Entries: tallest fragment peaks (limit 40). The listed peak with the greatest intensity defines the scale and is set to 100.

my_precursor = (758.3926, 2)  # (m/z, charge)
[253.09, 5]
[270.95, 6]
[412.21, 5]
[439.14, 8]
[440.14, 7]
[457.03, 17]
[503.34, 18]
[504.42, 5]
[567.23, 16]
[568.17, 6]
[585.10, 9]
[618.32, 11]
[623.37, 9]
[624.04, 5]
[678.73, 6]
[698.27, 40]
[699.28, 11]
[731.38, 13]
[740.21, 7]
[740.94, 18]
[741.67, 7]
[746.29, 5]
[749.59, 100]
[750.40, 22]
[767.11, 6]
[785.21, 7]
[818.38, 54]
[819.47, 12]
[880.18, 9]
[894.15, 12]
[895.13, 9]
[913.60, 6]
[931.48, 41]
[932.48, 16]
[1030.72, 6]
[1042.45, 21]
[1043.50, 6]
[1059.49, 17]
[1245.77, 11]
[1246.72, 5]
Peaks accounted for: y4 (503.34), y5 +D (618.32), y6 +L (731.38), y7 +S (818.38), y8 +L (931.48), y9 +Q (1059.49), y10 +W (1245.77), y10 2+ (623.37), b2 +[+27.9949]-NQ (270.95), b3 +W (457.03), b4 +Q (585.10), b5 +L (698.27), b6 +S (785.21), y8-H2O (913.60), y9-NH3 (1042.45), b2-H2O (253.09), b3-H2O (439.14), b4-H2O (567.23), prec-H2O 2+ (749.59), y4 13C (504.42), b5 13C (699.28), y7 13C (819.47), y8 13C (932.48), y9-NH3 13C (1043.50), y10 13C (1246.72)
Sequence: [+27.9949]-NQWQLSLDDLKK [favoured, 70%]
Measured neutral mass: 1514.771 Da

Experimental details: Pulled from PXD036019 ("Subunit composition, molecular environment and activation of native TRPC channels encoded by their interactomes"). Organisms in this study: Mus musculus and Rattus norvegicus. Sample details: material: brain plasma membrane-enriched fraction; extract: solubilised in ComplexioLyte CL-91. The digesting enzyme was trypsin. Precursor fragmentation: CID. The fragment scans are low resolution (about ±0.5 m/z).